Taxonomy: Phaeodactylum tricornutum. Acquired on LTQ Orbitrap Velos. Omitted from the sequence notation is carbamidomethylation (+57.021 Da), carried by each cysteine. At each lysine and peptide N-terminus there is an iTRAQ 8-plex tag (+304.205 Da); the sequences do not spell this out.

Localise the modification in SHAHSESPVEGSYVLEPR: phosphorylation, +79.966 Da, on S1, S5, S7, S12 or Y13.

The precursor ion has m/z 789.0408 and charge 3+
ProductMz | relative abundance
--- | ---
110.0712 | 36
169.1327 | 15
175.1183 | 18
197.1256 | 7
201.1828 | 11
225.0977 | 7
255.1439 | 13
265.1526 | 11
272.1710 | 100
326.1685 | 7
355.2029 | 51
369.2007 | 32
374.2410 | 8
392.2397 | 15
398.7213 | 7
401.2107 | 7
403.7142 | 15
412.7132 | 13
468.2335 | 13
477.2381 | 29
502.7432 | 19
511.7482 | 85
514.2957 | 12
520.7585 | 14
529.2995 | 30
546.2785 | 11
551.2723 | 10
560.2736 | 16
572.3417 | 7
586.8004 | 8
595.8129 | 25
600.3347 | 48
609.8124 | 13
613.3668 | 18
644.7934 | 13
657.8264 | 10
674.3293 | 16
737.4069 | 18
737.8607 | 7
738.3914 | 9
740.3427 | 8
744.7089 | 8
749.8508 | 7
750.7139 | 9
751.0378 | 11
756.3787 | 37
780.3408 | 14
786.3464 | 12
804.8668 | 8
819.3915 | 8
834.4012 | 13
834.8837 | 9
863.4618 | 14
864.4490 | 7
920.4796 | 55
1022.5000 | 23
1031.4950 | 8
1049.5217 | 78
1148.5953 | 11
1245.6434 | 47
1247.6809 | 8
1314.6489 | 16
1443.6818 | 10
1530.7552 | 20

The evidence from b5^2 at 412.7132 and b6^2 at 477.2381 fits S7 and not S5. Looking at y8 at 920.4796, y9 at 1049.5217 and y11 at 1245.6434, the match is with S7, not with S12. S7, not S1, is consistent with b4^2 at 369.2007, b2 at 529.2995 and b3 at 600.3347. Site assignment: S7 (SHAHSES[Phospho]PVEGSYVLEPR).

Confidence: 98%
Ion assignments: 110.0712 H immonium, 169.1327 int PV-CO, 175.1183 y1, 197.1256 int PV, 225.0977 int HS, 255.1439 y2-NH3, 265.1526 b2^2, 272.1710 y2, 326.1685 int PVE, 369.2007 b4^2, 392.2397 b1, 401.2107 y3, 403.7142 b5-H2O^2, 412.7132 b5^2, 468.2335 b6-H2O^2, 477.2381 b6^2, 511.7482 b7-H3PO4^2, 514.2957 y4, 529.2995 b2, 560.2736 b8-H3PO4^2, 572.3417 a3, 600.3347 b3, 609.8124 b9-H3PO4^2, 613.3668 y5, 657.8264 y12-H3PO4^2, 674.3293 b10-H3PO4^2, 737.4069 b4, 756.3787 parent-H3PO4^3, 786.3464 b12-H2O^2, 834.4012 y15-H3PO4^2, 863.4618 y7, 920.4796 y8, 1022.5000 b7-H3PO4, 1031.4950 y9-H2O, 1049.5217 y9, 1148.5953 y10, 1245.6434 y11, 1314.6489 y12-H3PO4, 1443.6818 y13-H3PO4, 1530.7552 y14-H3PO4